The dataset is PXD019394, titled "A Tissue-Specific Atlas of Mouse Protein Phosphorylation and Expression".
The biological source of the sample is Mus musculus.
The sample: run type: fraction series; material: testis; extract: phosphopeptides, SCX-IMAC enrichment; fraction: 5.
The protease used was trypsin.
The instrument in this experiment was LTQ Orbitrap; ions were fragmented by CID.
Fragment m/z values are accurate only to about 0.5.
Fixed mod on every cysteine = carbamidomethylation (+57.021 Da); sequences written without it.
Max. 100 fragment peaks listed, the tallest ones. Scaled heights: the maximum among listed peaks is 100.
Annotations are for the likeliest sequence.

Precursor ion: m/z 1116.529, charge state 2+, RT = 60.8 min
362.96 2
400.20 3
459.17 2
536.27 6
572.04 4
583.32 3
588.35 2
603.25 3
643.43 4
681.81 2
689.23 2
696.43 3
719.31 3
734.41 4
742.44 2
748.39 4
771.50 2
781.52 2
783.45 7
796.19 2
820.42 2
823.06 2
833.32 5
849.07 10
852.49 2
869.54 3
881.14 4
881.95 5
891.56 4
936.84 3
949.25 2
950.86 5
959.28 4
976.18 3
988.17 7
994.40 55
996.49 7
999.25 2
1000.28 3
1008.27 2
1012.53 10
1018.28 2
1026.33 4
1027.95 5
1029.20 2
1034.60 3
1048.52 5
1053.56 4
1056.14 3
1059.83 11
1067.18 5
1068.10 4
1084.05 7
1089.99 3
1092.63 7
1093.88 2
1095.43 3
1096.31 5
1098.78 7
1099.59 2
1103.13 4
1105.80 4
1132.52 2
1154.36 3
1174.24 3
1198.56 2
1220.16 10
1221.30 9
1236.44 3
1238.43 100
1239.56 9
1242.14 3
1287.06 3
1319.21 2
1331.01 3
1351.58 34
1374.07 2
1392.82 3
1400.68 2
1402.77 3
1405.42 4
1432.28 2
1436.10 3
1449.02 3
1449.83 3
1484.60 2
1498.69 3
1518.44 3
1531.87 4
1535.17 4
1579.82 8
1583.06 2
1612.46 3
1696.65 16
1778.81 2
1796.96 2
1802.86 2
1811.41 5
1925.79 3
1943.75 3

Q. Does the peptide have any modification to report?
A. The answer is no.

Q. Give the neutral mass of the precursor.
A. 2231.043 Da; that is (m/z − 1.00728) times 2.

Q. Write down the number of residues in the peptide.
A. Residues: 18.

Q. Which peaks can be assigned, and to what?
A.
583.32	y(4)
696.43	y(5)
783.45	y(6)
1012.53	y(8)
1238.43	y(10)
1351.58	y(11)
1498.69	y(12)
1696.65	y(14)
849.07	y(14)++
1059.83	y(17)++
536.27	b(4)
734.41	b(6)
994.40	b(8)
1943.75	b(16)
1518.44	b(13)-H2O
1778.81	b(15)-H2O
1925.79	b(16)-H2O
1239.56	y(10) iso1

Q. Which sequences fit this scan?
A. LFCDPTFLPENDSLFFNR
Reliability: 0.99
Not ruled out: n/a

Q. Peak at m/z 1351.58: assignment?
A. The ion y(11) gives the peak at m/z 1351.58; it corresponds to the last 11 residues (LPENDSLFFNR), charge 1+.

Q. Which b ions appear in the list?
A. b4, b6, b8 and b16.

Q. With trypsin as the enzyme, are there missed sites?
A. There are none.

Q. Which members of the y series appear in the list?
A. y4, y5, y6, y8, y10, y11, y12, y14 and y17.